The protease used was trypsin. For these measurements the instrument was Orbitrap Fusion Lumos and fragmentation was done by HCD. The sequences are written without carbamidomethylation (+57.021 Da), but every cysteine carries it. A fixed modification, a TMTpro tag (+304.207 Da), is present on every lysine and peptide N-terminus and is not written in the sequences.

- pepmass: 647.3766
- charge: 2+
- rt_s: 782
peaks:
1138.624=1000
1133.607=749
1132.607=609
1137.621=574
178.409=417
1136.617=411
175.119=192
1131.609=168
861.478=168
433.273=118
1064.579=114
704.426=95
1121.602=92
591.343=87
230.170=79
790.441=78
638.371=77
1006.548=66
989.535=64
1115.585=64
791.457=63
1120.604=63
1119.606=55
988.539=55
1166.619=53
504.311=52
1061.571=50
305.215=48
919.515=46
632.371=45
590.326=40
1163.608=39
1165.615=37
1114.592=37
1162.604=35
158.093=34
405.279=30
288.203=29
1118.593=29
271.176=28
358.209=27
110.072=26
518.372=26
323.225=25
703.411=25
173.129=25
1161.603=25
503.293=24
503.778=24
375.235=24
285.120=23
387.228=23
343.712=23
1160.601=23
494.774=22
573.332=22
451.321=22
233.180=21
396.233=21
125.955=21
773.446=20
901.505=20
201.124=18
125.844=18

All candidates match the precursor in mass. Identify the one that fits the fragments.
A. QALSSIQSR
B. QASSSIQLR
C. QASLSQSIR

Answer C: QASLSQSIR.

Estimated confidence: 99%
Peak labels: 175.119 = y1; 288.203 = y2; 375.235 = y3; 503.293 = y4; 590.326 = y5; 703.411 = y6; 790.441 = y7; 861.478 = y8; 433.273 = b1; 504.311 = b2; 591.343 = b3; 704.426 = b4; 791.457 = b5; 919.515 = b6; 1006.548 = b7; 158.093 = y1-NH3; 271.176 = y2-NH3; 358.209 = y3-NH3; 573.332 = b3-H2O; 773.446 = b5-H2O; 901.505 = b6-H2O; 988.539 = b7-H2O; 405.279 = a1; 638.371 = precursor-H2O^2; 305.215 = cleaved tag; 989.535 = b7-H2O+i